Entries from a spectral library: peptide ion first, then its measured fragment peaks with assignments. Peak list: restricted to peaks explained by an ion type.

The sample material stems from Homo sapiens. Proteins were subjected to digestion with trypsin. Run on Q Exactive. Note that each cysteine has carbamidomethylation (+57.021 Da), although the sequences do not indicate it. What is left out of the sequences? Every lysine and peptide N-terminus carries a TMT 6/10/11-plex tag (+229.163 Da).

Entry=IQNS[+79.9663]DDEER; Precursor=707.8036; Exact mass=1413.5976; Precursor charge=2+
    Peak m/z      rel_int   annotation
--------------------------------------
     230.170          100    whole tag
     175.119           64           y1
     304.161           32           y2
     433.203           28           y3
     343.253           22           b1
     658.813           22 precursor-H3PO4^2
     315.259           21           a1
     548.230           19           y4
     471.311           19           b2
     884.429           17     b6-H3PO4
     158.092           15       y1-NH3
     112.087           15   imm. R-NH3
     769.402            8     b5-H3PO4
     585.354            8           b3
     287.135            6       y2-NH3
Conf.: 0.99

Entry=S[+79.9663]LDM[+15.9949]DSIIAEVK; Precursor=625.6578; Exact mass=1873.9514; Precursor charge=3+
    Peak m/z      rel_int   annotation
--------------------------------------
     376.275          100           y1
     230.170           59    whole tag
     475.343           55           y2
     675.422           48           y4
     604.386           31           y3
     527.302           27     b3-H3PO4
     956.361           25       b6-H2O
     788.507           19           y5
     412.275           13     b2-H3PO4
     789.363           12     b5-H3PO4
     876.393           11     b6-H3PO4
     397.168            9           b1
     201.087            9      int. AE
     586.374            8       y3-H2O
     173.092            8   int. AE-CO
     185.128            8      int. IA
     157.133            8   int. IA-CO
    1069.452            7       b7-H2O
     887.340            7           b5
Conf.: 0.99

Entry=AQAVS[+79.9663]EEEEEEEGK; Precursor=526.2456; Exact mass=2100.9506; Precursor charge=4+
    Peak m/z      rel_int   annotation
--------------------------------------
     433.296          100           y2
     500.302           77           b3
     429.265           65           b2
     241.081           48  int. EE-H2O
     376.275           40           y1
     562.339           35           y3
     230.170           34    whole tag
     259.092           20      int. EE
     301.207           19           b1
     472.307           19           a3
     926.477           18     b7-H3PO4
     797.433           18     b6-H3PO4
     599.370           18           b4
     544.328           17       y3-H2O
     668.391           14     b5-H3PO4
     401.271            9           a2
     231.097            9   int. EE-CO
    1055.519            8     b8-H3PO4
     691.379            7           y4
Conf.: 0.99

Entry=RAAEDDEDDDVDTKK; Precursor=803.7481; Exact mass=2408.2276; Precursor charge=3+
    Peak m/z      rel_int   annotation
--------------------------------------
     230.170          100    whole tag
     376.275           61           y1
     417.793           25         y3^2
     772.412           20           b5
     887.439           20           b6
     386.272           11           b1
    1361.567            9          b10
     657.388            8           b4
     755.385            8       b5-NH3
    1131.509            8           b8
     524.842            7         y5^2
    1246.534            7           b9
     444.224            6         b6^2
     870.415            5       b6-NH3
     440.282            5       b2-NH3
Conf.: 0.99